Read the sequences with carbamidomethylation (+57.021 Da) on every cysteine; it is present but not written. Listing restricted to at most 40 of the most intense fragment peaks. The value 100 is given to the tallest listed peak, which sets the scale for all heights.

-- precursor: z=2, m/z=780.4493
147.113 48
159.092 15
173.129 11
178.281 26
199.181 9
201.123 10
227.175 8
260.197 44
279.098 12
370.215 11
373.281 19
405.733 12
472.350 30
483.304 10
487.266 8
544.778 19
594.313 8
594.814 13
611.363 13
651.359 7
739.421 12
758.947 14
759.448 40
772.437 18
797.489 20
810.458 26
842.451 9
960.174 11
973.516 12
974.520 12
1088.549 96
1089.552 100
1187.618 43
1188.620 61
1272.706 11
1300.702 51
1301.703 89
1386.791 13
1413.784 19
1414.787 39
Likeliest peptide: unidentified
Precursor neutral mass: 1558.884 Da

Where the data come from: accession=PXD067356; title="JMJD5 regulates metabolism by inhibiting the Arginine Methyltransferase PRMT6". Species listed for the study: Homo sapiens and Mus musculus. The sample: genotype: JMJD5 catalytically dead mutant. Protein digestion was performed with trypsin. Fragmentation: HCD; instrument: Orbitrap Fusion Lumos.